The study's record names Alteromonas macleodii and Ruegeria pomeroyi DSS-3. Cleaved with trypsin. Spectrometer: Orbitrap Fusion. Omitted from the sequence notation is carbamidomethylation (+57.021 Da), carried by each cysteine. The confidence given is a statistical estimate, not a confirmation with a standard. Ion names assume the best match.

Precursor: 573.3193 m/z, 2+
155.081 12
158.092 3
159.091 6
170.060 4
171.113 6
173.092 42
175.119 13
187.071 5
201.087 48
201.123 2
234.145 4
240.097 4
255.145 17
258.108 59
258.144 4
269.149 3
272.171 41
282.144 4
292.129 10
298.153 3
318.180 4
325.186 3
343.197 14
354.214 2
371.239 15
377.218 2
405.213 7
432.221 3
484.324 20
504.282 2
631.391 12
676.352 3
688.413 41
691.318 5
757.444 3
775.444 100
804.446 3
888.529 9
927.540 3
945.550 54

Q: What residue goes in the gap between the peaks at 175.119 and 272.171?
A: Measured gap 97.052 versus residue mass 97.053: a match to proline (P).

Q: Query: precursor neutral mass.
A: The value is 1144.624 Da, the product of (m/z − 1.00728) and 2.

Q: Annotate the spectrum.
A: 158.092 y(1)-NH3 | 171.113 GL internal | 173.092 a(2) | 175.119 y(1) | 187.071 EG internal | 201.087 b(2) | 201.123 LS internal | 240.097 b(3)-H2O | 255.145 y(2)-NH3 | 258.108 b(3) | 258.144 GLS internal | 272.171 y(2) | 292.129 SGF internal | 318.180 GFL internal | 354.214 y(3)-NH3 | 371.239 y(3) | 405.213 LSGF internal | 484.324 y(4) | 631.391 y(5) | 688.413 y(6) | 775.444 y(7) | 888.529 y(8) | 927.540 y(9)-H2O | 945.550 y(9)

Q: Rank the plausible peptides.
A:
- AEGLSGFLVPR (secure, 99%)

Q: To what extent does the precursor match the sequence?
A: Since the calculated m/z is 573.3193, the error works out to 0.0 ppm.